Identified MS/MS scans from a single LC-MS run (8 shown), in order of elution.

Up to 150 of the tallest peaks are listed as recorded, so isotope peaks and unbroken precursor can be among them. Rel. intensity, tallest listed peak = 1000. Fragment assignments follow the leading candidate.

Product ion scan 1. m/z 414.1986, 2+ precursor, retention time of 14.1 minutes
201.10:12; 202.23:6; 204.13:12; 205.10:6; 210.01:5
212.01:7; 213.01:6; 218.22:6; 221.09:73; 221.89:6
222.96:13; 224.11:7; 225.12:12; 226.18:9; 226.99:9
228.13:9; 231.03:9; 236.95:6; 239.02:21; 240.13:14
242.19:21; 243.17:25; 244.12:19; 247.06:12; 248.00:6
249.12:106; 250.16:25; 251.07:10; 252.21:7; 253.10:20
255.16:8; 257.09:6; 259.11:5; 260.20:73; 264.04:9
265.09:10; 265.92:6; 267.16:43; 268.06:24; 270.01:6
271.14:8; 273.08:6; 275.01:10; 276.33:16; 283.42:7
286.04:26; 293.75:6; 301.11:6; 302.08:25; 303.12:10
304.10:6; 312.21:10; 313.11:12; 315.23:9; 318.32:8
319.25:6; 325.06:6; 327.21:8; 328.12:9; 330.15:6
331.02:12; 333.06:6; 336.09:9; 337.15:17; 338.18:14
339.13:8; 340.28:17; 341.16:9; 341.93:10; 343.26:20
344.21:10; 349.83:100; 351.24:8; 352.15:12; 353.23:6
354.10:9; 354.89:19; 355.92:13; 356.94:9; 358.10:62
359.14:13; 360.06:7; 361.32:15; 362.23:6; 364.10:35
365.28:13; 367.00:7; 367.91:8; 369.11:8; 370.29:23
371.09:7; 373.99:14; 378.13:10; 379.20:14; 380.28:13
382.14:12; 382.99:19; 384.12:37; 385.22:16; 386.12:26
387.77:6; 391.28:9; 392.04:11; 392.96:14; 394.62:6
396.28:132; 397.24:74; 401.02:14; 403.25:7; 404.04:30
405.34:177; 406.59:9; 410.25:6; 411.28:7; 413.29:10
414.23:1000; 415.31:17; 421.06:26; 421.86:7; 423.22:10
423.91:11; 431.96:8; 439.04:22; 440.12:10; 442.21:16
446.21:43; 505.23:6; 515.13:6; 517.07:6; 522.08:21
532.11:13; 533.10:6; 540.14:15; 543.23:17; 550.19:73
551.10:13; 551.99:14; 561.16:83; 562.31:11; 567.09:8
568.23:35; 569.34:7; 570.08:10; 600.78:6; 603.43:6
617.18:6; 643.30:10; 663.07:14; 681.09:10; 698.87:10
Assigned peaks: 260.20 [y2 +LK], 446.21 [y4 +GE], 561.16 [y5 +D], 349.83 [y6²⁺ +H], 267.16 [b2 +EH], 382.14 [b3 +D], 568.23 [b5 +GE], 242.19 [y2-H2O], 243.17 [y2-NH3], 249.12 [b2-H2O], 364.10 [b3-H2O], 421.06 [b4-H2O], 550.19 [b5-H2O], 239.02 [a2], 354.10 [a3], 405.34 [parent-H2O²⁺], 421.86 [b4-H2O M+1], 551.10 [b5-H2O M+1], 562.31 [y5 M+1], 569.34 [b5 M+1]
Sequence: EHDGELK
Match confidence: very strong
Molecular formula: C34H54N10O14; Precursor mass error: +0.7 ppm; Backbone bonds with an ion: 4 of 6; Protein: Sporulation kinase C (kinC, P39764)

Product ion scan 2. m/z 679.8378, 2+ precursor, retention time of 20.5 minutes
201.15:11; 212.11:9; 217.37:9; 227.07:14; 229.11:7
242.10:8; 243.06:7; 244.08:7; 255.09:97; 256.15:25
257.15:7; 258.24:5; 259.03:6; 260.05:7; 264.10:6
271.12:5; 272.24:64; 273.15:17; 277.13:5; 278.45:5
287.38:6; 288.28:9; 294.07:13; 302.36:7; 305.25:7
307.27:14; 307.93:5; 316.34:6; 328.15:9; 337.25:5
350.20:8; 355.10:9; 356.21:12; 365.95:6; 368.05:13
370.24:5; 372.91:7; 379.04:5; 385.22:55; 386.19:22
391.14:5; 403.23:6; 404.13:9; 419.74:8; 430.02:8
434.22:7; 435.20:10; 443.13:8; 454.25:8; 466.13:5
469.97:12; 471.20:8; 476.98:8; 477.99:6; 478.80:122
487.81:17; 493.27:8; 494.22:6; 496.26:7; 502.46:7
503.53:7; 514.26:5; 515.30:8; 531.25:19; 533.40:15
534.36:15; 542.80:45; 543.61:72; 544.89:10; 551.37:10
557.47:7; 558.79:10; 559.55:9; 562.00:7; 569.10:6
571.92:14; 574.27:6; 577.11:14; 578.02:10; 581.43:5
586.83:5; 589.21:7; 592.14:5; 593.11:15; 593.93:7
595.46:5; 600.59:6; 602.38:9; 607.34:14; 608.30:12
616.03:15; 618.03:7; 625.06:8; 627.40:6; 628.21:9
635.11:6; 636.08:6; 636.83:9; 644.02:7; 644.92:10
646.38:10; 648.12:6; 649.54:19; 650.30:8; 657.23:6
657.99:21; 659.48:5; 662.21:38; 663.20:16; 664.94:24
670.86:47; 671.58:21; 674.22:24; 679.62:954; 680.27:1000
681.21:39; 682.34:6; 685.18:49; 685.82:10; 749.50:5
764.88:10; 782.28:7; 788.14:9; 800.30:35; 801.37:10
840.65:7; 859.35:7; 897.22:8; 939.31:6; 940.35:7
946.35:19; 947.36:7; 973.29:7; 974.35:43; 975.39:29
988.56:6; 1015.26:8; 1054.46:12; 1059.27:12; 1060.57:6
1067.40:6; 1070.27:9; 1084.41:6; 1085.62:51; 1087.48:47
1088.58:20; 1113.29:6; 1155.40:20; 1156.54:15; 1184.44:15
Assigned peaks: 272.24 [y2 +PR], 385.22 [y3 +L], 514.26 [y4 +E], 628.21 [y5 +N], 685.18 [y6 +G], 800.30 [y7 +D], 478.80 [y8²⁺ +R], 674.22 [b6], 974.35 [b9 +GNE], 487.81 [b9²⁺], 1087.48 [b10 +L], 1184.44 [b11 +P], 255.09 [y2-NH3], 496.26 [y4-H2O], 782.28 [y7-H2O], 1054.46 [y9-NH3], 657.23 [b6-NH3], 531.25 [a5], 946.35 [a9], 670.86 [parent-H2O²⁺], 801.37 [y7 M+1], 975.39 [b9 M+1], 1088.58 [b10 M+1]
Sequence: SVTDRDGNELPR
Match confidence: very strong
Molecular formula: C54H91N19O22; Precursor mass error: +1.8 ppm; Backbone bonds with an ion: 8 of 11; Protein: Polyketide synthase PksJ (pksJ, P40806)

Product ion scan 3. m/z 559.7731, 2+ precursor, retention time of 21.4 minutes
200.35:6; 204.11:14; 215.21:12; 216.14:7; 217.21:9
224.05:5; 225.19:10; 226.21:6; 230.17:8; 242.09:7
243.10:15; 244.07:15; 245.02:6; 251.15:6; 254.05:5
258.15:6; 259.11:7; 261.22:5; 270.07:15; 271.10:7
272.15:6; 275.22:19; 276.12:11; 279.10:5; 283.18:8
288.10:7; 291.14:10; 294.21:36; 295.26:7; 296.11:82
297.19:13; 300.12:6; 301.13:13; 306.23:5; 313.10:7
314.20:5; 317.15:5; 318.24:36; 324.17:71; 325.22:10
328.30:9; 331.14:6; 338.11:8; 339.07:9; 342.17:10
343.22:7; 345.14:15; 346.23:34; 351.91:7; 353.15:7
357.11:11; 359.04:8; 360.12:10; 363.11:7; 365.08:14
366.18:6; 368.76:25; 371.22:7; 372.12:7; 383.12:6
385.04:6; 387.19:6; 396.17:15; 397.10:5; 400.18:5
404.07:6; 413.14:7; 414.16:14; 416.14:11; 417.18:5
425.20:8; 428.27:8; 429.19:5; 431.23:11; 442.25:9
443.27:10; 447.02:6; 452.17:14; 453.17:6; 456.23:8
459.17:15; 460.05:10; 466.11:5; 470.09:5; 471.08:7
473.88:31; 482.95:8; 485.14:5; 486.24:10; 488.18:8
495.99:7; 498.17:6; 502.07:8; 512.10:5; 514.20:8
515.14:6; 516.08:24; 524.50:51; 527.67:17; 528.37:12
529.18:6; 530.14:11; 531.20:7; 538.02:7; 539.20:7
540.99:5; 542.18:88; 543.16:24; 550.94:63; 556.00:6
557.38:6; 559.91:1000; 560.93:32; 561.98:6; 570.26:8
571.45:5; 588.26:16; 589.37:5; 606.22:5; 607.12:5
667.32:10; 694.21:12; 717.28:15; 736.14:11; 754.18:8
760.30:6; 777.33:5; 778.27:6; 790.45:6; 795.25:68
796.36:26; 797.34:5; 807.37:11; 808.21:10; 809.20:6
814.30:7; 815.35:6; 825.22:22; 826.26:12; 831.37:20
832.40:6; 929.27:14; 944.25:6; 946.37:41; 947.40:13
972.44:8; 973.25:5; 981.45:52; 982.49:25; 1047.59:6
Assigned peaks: 294.21 [y2 +FK], 365.08 [y3 +A], 452.17 [y4 +S], 694.21 [y6 +NQ], 795.25 [y7 +T], 981.45 [y8 +W], 324.17 [b2 +HW], 425.20 [b3 +T], 667.32 [b5 +NQ], 754.18 [b6 +S], 825.22 [b7 +A], 972.44 [b8 +F], 777.33 [y7-H2O], 306.23 [b2-H2O], 807.37 [b7-H2O], 296.11 [a2], 550.94 [parent-H2O²⁺], 796.36 [y7 M+1], 826.26 [b7 M+1], 973.25 [b8 M+1], 982.49 [y8 M+1]
Sequence: HWTNQSAFK
Match confidence: very strong
Molecular formula: C51H71N15O14; Precursor mass error: +1.0 ppm; Backbone bonds with an ion: 7 of 8; Protein: Plipastatin synthase subunit D (ppsD, P94459)

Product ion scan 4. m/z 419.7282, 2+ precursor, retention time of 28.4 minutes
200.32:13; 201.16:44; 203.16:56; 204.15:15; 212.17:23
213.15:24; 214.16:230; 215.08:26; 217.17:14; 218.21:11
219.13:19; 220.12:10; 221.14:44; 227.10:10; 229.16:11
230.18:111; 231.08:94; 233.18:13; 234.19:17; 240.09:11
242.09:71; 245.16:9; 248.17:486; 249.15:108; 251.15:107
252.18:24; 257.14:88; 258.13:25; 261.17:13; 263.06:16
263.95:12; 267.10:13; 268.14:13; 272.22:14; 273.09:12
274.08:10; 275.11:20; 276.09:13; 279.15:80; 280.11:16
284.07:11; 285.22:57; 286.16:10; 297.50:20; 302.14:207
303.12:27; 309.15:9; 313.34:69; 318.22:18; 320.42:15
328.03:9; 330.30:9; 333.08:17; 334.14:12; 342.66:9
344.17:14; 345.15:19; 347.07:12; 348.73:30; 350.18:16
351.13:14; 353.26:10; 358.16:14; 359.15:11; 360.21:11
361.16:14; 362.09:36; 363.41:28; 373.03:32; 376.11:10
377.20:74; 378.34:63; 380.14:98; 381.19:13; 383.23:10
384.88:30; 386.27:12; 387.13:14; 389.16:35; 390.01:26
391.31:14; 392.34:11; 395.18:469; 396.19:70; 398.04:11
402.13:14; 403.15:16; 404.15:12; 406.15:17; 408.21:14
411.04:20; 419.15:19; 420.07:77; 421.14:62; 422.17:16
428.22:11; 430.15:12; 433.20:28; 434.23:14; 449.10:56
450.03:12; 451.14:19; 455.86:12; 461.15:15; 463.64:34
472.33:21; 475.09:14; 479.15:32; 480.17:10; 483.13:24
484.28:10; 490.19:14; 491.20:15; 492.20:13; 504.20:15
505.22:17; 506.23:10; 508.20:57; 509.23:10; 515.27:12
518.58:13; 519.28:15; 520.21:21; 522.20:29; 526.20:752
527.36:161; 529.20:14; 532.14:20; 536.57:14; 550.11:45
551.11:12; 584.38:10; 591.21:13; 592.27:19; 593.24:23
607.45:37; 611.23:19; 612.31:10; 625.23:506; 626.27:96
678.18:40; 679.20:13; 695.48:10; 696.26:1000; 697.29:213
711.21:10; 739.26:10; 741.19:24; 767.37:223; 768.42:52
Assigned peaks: 248.17 [y2 +TK], 395.18 [y3 +F], 526.20 [y4 +M], 625.23 [y5 +V], 696.26 [y6 +A], 767.37 [y7 +A], 214.16 [b3 +AAA], 230.18 [y2-H2O], 377.20 [y3-H2O], 508.20 [y4-H2O], 396.19 [y3 M+1], 509.23 [y4-H2O M+1], 527.36 [y4 M+1], 626.27 [y5 M+1], 697.29 [y6 M+1], 768.42 [y7 M+1]
Sequence: AAAVMFTK
Match confidence: very strong
Molecular formula: C38H63N9O10S; Precursor mass error: -0.0 ppm; Backbone bonds with an ion: 6 of 7; Protein: 2,3-dihydro-2,3-dihydroxybenzoate dehydrogenase (dhbA, P39071)

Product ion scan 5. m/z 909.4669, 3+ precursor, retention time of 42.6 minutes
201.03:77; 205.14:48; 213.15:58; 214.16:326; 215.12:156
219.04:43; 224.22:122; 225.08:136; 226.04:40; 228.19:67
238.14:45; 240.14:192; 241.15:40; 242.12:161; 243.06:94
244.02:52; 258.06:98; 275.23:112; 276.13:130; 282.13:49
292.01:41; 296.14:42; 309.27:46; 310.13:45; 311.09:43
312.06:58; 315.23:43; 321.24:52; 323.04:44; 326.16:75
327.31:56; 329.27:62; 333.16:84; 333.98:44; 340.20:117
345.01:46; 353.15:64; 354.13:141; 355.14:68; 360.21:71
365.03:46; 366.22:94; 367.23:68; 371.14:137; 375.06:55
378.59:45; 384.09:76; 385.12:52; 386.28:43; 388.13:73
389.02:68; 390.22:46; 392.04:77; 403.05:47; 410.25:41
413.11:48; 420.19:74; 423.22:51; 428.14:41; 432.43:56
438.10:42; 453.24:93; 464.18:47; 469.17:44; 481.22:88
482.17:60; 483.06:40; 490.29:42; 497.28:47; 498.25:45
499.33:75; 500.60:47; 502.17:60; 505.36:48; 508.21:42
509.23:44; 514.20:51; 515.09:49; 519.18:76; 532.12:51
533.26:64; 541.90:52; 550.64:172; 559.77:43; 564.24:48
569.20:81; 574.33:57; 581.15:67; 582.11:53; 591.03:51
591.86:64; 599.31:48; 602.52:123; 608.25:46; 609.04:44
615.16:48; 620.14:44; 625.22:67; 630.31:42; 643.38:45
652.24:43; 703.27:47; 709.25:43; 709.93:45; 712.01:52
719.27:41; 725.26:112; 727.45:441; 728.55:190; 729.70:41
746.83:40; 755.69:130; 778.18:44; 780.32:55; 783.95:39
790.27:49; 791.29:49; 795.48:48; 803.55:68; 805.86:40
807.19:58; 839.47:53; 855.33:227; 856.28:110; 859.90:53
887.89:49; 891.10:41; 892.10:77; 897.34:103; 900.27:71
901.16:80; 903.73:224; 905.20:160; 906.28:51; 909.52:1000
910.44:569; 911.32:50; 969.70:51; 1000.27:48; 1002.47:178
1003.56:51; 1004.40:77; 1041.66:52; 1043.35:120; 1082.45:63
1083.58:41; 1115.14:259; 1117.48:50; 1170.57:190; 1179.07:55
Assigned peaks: 275.23 [y2 +KK], 630.31 [y5 +NQL], 727.45 [y6 +P], 1002.47 [y8 +FK], 712.01 [y12²⁺], 905.20 [y16²⁺], 242.12 [b2 +QL], 371.14 [b3 +E], 790.27 [b7], 225.08 [b2-NH3], 353.15 [b3-H2O], 354.13 [b3-NH3], 481.22 [b4-H2O], 569.20 [b5-NH3], 625.22 [b6-H2O], 214.16 [a2], 903.73 [parent-H2O³⁺], 728.55 [y6 M+1], 1003.56 [y8 M+1]
Sequence: QLEQSGFQVTVSSMSDFKPNQLKK
Match confidence: very strong
Molecular formula: C119H192N32O39S; Precursor mass error: +1.6 ppm; Backbone bonds with an ion: 9 of 23; Protein: Sulfite reductase [NADPH] flavoprotein alpha-component (cysJ, O32214)

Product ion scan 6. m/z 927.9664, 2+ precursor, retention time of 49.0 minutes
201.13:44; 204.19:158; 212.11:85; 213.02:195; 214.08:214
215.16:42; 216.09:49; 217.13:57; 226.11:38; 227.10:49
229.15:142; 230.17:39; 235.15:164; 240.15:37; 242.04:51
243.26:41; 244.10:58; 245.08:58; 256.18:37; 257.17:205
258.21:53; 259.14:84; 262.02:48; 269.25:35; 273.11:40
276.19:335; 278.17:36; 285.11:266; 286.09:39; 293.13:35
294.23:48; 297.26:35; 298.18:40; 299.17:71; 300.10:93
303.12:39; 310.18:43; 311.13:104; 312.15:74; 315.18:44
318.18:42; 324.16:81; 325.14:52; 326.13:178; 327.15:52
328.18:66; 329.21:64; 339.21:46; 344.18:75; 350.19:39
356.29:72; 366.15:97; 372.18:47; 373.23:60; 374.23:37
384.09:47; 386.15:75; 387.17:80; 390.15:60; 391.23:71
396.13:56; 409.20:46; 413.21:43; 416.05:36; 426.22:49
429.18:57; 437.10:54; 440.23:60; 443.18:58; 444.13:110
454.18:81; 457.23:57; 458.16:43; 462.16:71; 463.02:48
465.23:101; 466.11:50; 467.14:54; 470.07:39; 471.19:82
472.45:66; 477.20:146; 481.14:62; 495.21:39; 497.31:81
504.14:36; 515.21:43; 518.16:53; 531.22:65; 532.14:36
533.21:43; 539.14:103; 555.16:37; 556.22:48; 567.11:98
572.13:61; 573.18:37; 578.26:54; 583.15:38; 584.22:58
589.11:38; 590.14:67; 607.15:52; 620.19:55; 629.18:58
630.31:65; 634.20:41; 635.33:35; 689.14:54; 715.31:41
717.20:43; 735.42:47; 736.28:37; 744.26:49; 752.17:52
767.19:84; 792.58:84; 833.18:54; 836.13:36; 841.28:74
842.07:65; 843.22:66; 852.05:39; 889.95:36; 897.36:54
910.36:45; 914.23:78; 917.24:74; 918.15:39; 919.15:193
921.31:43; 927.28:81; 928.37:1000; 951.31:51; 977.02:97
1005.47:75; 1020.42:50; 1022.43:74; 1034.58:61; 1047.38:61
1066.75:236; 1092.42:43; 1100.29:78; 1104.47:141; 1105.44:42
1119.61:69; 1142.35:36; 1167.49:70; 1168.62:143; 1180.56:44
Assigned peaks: 276.19 [y2 +TR], 391.23 [y3 +D], 504.14 [y4 +L], 1022.43 [y9], 285.11 [b2 +HF], 386.15 [b3 +T], 531.22 [b4-H2O], 257.17 [a2], 578.26 [a5], 919.15 [parent-H2O²⁺]
Sequence: HFTYGNLASFNVLDTR
Match confidence: strong
Molecular formula: C84H123N23O25; Precursor mass error: +6.6 ppm; Backbone bonds with an ion: 6 of 15; Protein: Alkaline phosphatase D (phoD, P42251)

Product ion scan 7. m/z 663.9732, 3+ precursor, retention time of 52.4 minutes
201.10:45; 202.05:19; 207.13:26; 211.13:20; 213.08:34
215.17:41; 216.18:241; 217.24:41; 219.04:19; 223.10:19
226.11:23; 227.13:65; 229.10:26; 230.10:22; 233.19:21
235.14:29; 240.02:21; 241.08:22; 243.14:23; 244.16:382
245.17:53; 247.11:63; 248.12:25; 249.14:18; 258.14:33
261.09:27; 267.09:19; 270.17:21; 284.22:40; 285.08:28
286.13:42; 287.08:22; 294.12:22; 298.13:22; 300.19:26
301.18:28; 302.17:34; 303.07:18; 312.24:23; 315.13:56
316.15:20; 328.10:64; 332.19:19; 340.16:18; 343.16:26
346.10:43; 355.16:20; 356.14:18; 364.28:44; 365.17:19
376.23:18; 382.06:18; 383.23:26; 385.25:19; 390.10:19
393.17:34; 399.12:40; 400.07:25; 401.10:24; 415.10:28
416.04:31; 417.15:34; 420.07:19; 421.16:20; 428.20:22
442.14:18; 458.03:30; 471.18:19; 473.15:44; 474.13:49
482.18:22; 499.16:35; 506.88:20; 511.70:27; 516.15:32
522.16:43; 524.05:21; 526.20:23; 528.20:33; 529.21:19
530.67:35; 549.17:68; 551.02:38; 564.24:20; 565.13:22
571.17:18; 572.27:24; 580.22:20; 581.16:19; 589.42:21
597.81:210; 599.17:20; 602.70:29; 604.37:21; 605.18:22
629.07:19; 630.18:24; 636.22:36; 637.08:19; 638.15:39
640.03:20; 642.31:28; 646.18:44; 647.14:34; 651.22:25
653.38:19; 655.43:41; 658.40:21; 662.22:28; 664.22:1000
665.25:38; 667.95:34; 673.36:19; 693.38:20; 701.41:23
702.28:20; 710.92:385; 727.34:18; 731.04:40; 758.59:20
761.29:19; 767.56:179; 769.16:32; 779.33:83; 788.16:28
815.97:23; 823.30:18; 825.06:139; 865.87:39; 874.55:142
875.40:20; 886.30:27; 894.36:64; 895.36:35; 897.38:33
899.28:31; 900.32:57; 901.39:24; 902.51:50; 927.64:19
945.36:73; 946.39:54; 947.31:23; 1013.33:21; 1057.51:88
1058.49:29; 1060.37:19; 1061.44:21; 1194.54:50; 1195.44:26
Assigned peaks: 604.37 [y4], 945.36 [y7 +PED], 530.67 [y8²⁺ +D], 638.15 [y10²⁺ +DV], 731.04 [y11²⁺ +W], 549.17 [y13³⁺ +AL], 247.11 [b2 +MD], 346.10 [b3 +V], 417.15 [b4 +A], 636.22 [b11²⁺], 328.10 [b3-H2O], 399.12 [b4-H2O], 946.39 [y7 M+1]
Sequence: MDVALWDVDPEDWKDR
Match confidence: strong
Molecular formula: C88H128N22O29S; Precursor mass error: +2.0 ppm; Backbone bonds with an ion: 9 of 15; Protein: Peptidoglycan-N-acetylmuramic acid deacetylase PdaC (pdaC, O34798)

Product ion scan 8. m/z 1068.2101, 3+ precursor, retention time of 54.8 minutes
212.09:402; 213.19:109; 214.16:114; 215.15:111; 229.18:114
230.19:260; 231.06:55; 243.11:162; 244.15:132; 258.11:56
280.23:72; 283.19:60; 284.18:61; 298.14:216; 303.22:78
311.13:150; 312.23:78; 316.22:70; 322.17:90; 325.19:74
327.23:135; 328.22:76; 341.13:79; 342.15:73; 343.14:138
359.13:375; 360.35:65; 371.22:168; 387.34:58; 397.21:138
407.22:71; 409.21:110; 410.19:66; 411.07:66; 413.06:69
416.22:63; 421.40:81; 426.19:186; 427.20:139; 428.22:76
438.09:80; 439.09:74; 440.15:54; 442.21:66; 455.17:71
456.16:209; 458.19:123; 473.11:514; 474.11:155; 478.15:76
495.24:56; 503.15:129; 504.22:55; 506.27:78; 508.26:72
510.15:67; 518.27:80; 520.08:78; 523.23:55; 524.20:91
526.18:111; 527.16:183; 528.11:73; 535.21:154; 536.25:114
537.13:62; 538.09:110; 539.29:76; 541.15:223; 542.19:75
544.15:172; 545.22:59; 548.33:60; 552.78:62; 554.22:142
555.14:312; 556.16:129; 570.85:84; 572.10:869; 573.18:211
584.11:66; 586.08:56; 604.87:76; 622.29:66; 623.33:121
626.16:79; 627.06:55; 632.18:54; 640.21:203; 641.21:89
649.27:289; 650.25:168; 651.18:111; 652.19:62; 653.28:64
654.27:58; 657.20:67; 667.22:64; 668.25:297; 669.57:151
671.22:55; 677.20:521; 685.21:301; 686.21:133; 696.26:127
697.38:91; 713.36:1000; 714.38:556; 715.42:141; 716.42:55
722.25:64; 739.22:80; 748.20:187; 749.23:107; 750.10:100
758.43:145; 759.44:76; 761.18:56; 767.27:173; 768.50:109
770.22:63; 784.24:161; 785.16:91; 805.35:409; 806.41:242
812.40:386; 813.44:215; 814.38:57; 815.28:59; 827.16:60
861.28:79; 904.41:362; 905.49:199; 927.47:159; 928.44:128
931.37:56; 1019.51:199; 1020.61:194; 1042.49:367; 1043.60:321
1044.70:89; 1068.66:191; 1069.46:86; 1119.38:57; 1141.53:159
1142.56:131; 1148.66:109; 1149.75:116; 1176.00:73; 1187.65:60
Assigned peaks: 303.22 [y2 +QR], 416.22 [y3 +L], 503.15 [y4 +S], 713.36 [y6 +PL], 812.40 [y7 +V], 927.47 [y8 +D], 1042.49 [y9 +D], 1141.53 [y10 +V], 677.20 [y12²⁺ +PN], 243.11 [b2 +LE], 371.22 [b3 +Q], 649.27 [b5 +YD], 748.20 [b6 +V], 861.28 [b7 +I], 343.14 [a3], 504.22 [y4 M+1], 714.38 [y6 M+1], 749.23 [b6 M+1], 813.44 [y7 M+1], 1142.56 [y10 M+1]
Sequence: LEQYDVIIHTTSVGMYPNVDDVPLSLQR
Match confidence: very strong
Molecular formula: C142H224N36O46S; Precursor mass error: +2.1 ppm; Backbone bonds with an ion: 14 of 27; Protein: Shikimate dehydrogenase (NADP(+)) (aroE, P54374)

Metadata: Organism(s): Bacillus subtilis subsp. subtilis NCIB 3610 = ATCC 6051 = DSM 10. Sample details: strain: NCIB 3610; material: pellicle biofilm cells; time: 32 h. Protein digestion was performed with trypsin. The technique used to fragment the peptides was HCD. Fragments were measured at unit resolution, so match them within 0.5 m/z.